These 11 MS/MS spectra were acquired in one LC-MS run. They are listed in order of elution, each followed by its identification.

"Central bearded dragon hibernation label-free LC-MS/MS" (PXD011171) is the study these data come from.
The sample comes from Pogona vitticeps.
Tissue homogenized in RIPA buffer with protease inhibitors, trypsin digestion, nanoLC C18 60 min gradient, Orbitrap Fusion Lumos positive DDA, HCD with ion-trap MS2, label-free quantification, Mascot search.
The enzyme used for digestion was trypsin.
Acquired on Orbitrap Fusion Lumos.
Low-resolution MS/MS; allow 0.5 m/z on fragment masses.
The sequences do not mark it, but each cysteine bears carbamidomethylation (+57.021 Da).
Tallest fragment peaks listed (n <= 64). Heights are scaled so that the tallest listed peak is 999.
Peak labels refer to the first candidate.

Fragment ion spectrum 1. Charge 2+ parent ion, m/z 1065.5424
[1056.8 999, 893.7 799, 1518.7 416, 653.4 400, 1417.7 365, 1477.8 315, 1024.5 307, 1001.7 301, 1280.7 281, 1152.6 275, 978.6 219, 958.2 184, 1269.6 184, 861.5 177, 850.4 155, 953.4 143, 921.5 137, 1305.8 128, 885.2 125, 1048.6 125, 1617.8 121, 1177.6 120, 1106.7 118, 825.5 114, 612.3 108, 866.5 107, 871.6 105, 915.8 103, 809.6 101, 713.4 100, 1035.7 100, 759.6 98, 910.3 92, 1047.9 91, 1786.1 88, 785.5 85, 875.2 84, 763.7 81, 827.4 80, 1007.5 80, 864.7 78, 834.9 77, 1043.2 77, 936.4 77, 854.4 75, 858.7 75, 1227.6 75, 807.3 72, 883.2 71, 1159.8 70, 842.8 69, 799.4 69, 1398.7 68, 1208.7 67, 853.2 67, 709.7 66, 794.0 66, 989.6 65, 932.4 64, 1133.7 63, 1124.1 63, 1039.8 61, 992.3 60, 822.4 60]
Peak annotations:
mz,ion
612.3,b6
653.4,y5
713.4,b7
809.6,y14++
822.4,a8
825.5,y7
850.4,b8
893.7,y16++
921.5,b17++
936.4,y8-NH3
953.4,y8
958.2,y17++
978.6,b9
1001.7,y18++
1007.5,y9-NH3
1024.5,y9
1056.8,parent-H2O++
1106.7,b10
1152.6,y10
1177.6,b11
1280.7,y11
1305.8,b12
1417.7,y12
1477.8,b14
1518.7,y13
1617.8,y14
1786.1,y16
Candidate sequences:
* KSEPAVTHQKAQGDQHVNR - firm
Theoretical neutral mass: 2129.0726 Da

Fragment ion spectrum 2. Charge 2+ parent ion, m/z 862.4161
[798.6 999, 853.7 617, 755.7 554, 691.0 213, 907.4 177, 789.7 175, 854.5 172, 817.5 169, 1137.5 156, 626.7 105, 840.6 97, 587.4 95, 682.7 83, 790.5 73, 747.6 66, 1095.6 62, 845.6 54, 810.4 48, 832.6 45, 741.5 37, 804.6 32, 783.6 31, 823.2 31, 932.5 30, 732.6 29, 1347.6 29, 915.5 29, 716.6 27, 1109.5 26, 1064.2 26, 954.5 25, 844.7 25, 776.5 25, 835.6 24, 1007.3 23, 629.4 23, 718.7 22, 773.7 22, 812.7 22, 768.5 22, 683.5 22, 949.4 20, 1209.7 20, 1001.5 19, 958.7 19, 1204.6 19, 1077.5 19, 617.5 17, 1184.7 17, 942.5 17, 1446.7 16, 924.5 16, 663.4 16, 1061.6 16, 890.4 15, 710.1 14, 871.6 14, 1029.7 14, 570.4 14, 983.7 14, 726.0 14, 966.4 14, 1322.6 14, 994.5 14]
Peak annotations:
mz,ion
587.4,y5
626.7,y10++
629.4,b5
691.0,y11++
755.7,y12++
789.7,b13++
817.5,y7
853.7,parent-H2O++
907.4,b7
915.5,y8-NH3
932.5,y8
1095.6,y9
1109.5,a9
1137.5,b9
1347.6,b11-NH3
Candidate sequences:
* VDEERYDTEARVNK - firm
Theoretical neutral mass: 1722.8173 Da

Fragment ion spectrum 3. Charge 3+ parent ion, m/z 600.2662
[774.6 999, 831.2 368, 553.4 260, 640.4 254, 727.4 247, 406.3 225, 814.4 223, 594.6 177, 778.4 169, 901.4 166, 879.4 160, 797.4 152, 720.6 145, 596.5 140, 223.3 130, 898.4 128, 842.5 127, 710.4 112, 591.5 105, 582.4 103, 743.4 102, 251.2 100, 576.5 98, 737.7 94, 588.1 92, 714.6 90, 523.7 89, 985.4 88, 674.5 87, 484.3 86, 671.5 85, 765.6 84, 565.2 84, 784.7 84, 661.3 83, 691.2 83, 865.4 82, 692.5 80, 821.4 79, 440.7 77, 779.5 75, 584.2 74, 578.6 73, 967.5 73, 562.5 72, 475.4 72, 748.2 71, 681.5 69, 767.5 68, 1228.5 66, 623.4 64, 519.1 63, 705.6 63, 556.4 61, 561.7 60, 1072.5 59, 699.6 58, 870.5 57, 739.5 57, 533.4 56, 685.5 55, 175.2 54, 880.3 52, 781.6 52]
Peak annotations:
mz,ion
175.2,y1
251.2,a2
406.3,y4
484.3,b9-H2O++
553.4,y5
594.6,parent-H2O+++
640.4,y6
710.4,b6
727.4,y7
797.4,b7
814.4,y8
842.5,y16++
898.4,b8
901.4,y9
967.5,b9-H2O
985.4,b9
1072.5,b10
1228.5,b12-H2O
Candidate sequences:
* DYRTSSSTSSSSFGSSR - firm
Theoretical neutral mass: 1797.7765 Da

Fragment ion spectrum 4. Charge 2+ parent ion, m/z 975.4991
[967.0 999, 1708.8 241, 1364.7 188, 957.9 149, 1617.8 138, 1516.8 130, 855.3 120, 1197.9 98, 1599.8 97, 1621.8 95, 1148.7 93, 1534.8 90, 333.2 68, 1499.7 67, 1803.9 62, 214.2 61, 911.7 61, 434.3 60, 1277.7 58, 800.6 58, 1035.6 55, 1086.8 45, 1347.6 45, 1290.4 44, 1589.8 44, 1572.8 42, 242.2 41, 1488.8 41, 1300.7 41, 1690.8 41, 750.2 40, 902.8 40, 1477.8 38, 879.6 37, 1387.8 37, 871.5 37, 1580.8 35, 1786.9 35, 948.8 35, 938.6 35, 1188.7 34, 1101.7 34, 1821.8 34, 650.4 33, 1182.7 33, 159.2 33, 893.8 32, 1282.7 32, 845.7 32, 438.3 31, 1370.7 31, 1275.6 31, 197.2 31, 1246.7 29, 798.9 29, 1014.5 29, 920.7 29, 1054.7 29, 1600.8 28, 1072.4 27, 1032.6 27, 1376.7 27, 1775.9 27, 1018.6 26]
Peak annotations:
mz,ion
159.2,imm. W
214.2,a2
242.2,b2
333.2,y2
434.3,y3
650.4,y5
855.3,y15++
967.0,parent-H2O++
1018.6,y8-NH3
1035.6,y8
1054.7,b10-NH3
1148.7,y9
1182.7,b11-NH3
1277.7,y10
1282.7,b12-H2O
1300.7,b12
1347.6,y11-NH3
1364.7,y11
1370.7,b13-NH3
1387.8,b13
1477.8,y12
1488.8,a14
1499.7,b14-NH3
1516.8,b14
1534.8,y13
1589.8,a15
1599.8,b15-H2O
1617.8,b15
1621.8,y14
1690.8,y15-H2O
1708.8,y15
1775.9,a16
1786.9,b16-NH3
1803.9,b16
1821.8,y16
Candidate sequences:
* QLSSGISEIRQTSETWK - firm
Theoretical neutral mass: 1948.9854 Da

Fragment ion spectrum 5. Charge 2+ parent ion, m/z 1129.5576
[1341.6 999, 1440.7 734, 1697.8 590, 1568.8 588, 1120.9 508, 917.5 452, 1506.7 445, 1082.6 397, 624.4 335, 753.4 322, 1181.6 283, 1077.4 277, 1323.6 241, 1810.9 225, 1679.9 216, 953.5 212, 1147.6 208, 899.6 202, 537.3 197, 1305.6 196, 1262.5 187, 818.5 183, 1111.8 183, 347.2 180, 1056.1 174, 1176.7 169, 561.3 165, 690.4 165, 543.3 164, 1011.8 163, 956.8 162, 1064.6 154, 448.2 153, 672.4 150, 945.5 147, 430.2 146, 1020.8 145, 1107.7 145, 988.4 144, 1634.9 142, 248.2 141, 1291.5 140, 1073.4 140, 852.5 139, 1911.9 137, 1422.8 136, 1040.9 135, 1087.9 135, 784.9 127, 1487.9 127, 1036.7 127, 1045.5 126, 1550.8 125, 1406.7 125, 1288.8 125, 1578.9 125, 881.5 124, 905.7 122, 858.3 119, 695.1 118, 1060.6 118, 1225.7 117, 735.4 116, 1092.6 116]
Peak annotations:
mz,ion
248.2,y2
347.2,b3
430.2,b4-H2O
448.2,b4
537.3,y5
543.3,b5-H2O
561.3,b5
624.4,y6
672.4,b6-H2O
690.4,b6
735.4,y7-H2O
753.4,y7
784.9,y14++
818.5,b7
852.5,y8
899.6,b8-H2O
917.5,b8
953.5,y9
1020.8,y18++
1056.1,y19++
1060.6,b9-NH3
1064.6,y10-H2O
1082.6,y10
1120.9,parent-H2O++
1176.7,b10
1181.6,y11
1305.6,b11
1323.6,y12-H2O
1341.6,y12
1406.7,b12
1422.8,y13-H2O
1440.7,y13
1550.8,y14-H2O
1568.8,y14
1634.9,b14
1679.9,y15-H2O
1697.8,y15
1810.9,y16
1911.9,y17
Candidate sequences:
* FAQTLEKVCVETVESGTMTK - firm
Theoretical neutral mass: 2257.0970 Da

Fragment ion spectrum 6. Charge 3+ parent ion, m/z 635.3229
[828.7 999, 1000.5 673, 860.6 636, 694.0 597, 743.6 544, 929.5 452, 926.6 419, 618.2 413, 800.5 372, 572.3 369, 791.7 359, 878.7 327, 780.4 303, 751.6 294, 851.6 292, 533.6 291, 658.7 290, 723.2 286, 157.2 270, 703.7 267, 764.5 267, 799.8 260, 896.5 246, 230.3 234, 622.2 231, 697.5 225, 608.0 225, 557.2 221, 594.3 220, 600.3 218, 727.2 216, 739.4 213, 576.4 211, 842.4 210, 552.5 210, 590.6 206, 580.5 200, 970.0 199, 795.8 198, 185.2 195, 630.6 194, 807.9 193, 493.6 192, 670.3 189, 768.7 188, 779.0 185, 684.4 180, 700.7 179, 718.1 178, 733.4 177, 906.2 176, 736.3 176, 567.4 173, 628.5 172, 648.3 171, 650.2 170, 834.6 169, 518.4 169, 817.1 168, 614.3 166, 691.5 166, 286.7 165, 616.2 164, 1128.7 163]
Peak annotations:
mz,ion
157.2,a2 or y1-H2O
185.2,b2
518.4,b5
572.3,b12-H2O++
580.5,y4
622.2,y10++
694.0,y12++
743.6,y13++ or y5
817.1,y14++
860.6,y15++
929.5,y7
1000.5,y8
1128.7,y9
Candidate sequences:
* AISFVGSNKAGEYIYER - firm
Theoretical neutral mass: 1902.9476 Da

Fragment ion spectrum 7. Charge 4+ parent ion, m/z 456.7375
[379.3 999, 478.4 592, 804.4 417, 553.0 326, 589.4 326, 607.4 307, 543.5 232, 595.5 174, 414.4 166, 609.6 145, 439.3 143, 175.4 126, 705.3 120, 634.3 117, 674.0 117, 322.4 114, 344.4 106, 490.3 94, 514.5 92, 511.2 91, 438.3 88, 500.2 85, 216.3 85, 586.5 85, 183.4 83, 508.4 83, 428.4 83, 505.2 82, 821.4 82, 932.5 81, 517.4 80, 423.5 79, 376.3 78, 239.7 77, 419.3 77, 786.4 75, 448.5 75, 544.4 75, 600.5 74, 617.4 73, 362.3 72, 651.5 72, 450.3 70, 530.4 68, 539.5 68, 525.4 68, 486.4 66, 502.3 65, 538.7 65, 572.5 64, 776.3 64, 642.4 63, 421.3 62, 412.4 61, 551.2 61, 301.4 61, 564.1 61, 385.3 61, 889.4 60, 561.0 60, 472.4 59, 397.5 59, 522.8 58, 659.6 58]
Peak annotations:
mz,ion
175.4,y1
216.3,b2
322.4,y2
362.3,y3-NH3
376.3,b3
379.3,y3
478.4,y4
505.2,b4
508.4,b9-H2O++
511.2,y9++
517.4,b9++
553.0,b10++
589.4,y5-H2O
607.4,y5
609.6,b11++
617.4,b5-NH3
634.3,b5
674.0,b12++
705.3,b6
786.4,b7-H2O
804.4,b7
932.5,b8
Candidate sequences:
* SKCEEAVKTAIEVGFR - firm
Theoretical neutral mass: 1822.9247 Da

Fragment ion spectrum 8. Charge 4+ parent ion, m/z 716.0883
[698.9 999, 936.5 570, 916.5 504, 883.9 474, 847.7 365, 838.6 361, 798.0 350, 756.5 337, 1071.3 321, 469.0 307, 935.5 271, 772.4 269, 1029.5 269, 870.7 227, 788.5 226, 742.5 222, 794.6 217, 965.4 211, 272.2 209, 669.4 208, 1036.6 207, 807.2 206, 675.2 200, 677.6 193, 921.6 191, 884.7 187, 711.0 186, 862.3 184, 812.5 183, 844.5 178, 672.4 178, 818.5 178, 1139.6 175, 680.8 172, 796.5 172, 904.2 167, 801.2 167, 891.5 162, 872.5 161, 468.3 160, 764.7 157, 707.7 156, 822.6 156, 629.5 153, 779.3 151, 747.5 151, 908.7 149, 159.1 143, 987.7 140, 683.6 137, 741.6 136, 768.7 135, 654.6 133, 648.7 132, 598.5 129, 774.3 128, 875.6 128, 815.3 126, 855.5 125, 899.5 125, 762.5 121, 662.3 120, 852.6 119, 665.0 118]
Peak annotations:
mz,ion
159.1,imm. W
469.0,b7++
598.5,y6
662.3,b5-H2O
669.4,y7
756.5,y8
796.5,b13++
899.5,y9-NH3
916.5,y9
1029.5,y10
1139.6,y11-H2O
Candidate sequences:
* WFCEGKELQNSPDIQICSASGGLHK - good
Theoretical neutral mass: 2860.3272 Da

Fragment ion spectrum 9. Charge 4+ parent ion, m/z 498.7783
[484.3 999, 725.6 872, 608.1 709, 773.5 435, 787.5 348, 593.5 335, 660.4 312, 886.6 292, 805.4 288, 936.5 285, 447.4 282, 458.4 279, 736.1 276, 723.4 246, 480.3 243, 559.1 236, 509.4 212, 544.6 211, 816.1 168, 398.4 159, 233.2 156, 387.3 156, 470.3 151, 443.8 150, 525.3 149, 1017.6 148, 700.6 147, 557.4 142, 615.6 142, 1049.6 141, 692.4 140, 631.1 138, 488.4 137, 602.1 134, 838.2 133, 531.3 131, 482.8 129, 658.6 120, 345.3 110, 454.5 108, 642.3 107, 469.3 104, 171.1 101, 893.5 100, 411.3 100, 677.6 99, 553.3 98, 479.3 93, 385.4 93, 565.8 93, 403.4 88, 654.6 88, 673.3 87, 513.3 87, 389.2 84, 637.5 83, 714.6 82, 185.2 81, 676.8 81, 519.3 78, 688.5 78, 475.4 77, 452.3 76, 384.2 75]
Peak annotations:
mz,ion
171.1,b2
385.4,y3-H2O
403.4,y3
443.8,y7++
482.8,y12+++
488.4,b9++
509.4,y8++
513.3,y4-H2O
519.3,a5
531.3,y4
565.8,y9++
608.1,y15+++
642.3,y5-H2O
660.4,y5
723.4,y12++
773.5,y6
787.5,y13++
838.2,y14++
886.6,y7
1017.6,y8
Candidate sequences:
* GIFTKEDALMLLEQKQK - firm
Theoretical neutral mass: 1991.0761 Da

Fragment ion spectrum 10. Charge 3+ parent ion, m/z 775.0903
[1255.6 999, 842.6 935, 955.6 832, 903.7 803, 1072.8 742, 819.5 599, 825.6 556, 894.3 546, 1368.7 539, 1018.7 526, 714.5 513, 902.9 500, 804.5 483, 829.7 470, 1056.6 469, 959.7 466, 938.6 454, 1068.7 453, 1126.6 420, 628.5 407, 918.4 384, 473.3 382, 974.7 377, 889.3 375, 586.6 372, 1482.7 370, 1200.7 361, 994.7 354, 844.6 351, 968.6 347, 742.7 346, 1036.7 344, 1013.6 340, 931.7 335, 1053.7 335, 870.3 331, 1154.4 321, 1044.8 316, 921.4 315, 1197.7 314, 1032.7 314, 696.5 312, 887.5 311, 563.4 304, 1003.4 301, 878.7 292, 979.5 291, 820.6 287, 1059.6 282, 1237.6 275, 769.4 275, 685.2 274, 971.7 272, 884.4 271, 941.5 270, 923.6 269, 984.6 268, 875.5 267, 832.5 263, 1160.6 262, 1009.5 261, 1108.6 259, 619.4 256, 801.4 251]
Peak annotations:
mz,ion
473.3,y4
586.6,y5
619.4,b13-H2O++
628.5,b13++
685.2,b14++
696.5,y6-H2O
714.5,y6
769.4,parent-H2O+++
842.6,y7
884.4,y16-H2O++
955.6,y8
968.6,b10
1032.7,b20++
1068.7,y9
1108.6,b12-H2O
1126.6,b12
1197.7,y10
1237.6,b13-H2O
1255.6,b13
1368.7,b14
Candidate sequences:
* KAPAGIGEDESAELIQQINVLK - firm
Theoretical neutral mass: 2322.2431 Da

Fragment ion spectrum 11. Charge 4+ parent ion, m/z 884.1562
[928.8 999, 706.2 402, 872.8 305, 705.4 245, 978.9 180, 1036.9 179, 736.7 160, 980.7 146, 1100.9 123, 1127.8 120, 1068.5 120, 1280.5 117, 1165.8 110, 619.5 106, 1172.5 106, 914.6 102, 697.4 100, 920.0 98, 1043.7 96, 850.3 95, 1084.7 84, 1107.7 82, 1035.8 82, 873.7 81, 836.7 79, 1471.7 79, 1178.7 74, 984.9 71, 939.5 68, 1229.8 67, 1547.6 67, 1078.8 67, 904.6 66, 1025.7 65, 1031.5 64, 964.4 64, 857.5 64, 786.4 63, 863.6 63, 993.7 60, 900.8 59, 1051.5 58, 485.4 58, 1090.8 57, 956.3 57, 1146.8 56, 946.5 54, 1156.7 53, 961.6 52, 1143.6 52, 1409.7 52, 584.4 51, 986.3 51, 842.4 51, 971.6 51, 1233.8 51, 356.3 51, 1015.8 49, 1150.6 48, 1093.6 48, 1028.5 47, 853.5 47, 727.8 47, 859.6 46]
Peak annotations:
mz,ion
584.4,b4
619.5,y15+++
705.4,y11++
836.7,y13++
928.8,y15++
939.5,b7
961.6,y7
1035.8,y17++
1068.5,b8
1127.8,y19++
1165.8,b9
1233.8,y21++
1280.5,b10
1409.7,y11
Candidate sequences:
* YFLCPEEEPDPSTIPSFDPMYGFPERKER - good
Theoretical neutral mass: 3532.5955 Da